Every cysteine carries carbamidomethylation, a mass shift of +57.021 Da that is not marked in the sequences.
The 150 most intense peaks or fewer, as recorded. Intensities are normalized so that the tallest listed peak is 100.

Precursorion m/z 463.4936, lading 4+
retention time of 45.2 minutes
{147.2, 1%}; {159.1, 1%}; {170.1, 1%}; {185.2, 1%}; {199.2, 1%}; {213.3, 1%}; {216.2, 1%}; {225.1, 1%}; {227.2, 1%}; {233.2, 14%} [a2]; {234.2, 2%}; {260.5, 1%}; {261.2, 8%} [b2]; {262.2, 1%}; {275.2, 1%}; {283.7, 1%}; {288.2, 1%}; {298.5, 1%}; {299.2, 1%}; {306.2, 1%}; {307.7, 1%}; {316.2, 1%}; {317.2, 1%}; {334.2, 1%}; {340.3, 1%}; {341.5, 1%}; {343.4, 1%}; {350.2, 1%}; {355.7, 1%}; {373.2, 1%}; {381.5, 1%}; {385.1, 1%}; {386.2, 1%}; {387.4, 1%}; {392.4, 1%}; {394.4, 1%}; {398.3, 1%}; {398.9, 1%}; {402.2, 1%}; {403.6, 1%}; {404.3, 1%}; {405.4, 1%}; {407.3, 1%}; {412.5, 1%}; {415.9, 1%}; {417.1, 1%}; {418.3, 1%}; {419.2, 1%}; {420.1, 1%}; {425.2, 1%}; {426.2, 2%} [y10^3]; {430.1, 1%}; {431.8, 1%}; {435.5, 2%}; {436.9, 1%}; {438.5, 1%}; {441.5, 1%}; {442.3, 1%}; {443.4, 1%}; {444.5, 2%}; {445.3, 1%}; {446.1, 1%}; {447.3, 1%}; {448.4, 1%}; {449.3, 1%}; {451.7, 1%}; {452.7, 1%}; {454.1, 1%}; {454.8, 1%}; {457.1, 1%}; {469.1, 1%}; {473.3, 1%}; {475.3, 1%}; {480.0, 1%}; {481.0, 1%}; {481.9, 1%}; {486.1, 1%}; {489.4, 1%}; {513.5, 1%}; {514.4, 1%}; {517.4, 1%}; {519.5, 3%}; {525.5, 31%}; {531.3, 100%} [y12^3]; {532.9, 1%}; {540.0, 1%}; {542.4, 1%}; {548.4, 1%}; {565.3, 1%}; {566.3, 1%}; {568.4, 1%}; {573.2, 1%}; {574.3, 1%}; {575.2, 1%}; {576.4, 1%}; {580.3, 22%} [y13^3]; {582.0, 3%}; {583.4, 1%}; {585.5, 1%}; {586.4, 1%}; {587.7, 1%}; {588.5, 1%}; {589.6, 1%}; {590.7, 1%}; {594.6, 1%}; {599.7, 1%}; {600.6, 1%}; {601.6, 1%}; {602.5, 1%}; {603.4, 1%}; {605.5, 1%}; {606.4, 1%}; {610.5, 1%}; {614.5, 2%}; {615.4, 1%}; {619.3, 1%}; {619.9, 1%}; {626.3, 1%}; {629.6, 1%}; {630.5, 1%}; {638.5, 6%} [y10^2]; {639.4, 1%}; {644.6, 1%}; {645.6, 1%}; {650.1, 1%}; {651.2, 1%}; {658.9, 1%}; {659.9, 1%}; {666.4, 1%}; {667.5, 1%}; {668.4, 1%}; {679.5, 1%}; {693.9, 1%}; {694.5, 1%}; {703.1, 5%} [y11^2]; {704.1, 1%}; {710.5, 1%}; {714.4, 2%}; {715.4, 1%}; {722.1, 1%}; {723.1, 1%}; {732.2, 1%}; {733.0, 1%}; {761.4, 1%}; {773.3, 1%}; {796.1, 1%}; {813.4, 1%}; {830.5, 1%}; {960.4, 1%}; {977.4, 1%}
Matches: {"LFWETFHEFPLEKK": "99%"}
Molecular formula: C92H127N19O22; Error: +2.7 ppm; Cleavages seen: 4 of 13; Precursor neutral mass: 1849.945 Da; Stretches of unproven order: T5-K14

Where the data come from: Recorded for this sample: run type: standard; material: synthetic tryptic peptide pool. Instrument = Orbitrap Fusion ETD; fragmentation = CID. Expect fragment mass errors of up to 0.5 m/z. The sample consists of synthetic peptides.